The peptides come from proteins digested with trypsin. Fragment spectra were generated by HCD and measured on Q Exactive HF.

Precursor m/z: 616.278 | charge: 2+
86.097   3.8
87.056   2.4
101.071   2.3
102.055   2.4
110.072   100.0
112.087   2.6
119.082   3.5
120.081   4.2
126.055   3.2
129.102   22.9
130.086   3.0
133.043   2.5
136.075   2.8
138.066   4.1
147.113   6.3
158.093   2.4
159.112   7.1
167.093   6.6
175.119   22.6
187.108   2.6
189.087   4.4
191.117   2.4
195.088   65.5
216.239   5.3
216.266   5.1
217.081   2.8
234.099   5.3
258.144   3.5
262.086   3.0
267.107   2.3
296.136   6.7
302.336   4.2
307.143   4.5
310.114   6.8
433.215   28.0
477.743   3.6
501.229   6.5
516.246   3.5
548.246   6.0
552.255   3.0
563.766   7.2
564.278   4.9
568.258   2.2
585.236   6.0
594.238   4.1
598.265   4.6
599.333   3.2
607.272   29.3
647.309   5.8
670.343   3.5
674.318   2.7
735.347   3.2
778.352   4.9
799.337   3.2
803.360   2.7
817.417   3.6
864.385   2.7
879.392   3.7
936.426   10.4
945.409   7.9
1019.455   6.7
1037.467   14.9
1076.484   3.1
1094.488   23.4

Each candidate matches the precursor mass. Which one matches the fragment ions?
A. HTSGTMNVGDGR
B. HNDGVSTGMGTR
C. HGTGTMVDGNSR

C, HGTGTMVDGNSR. Matched b and y ions: 2 for A, 3 for B and 13 for C.

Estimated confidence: very high
Peak assignments: 87.06 imm. N, 110.07 imm. H, 112.09 imm. R-NH3, 158.09 y1-NH3, 167.09 a2, 175.12 y1, 195.09 b2, 296.14 b3, 433.22 y4, 548.25 y5, 585.24 b6, 607.27 prec-H2O++, 647.31 y6, 778.35 y7, 799.34 b8, 879.39 y8, 936.43 y9, 1019.46 y10-H2O, 1037.47 y10, 1076.48 y11-H2O, 1094.49 y11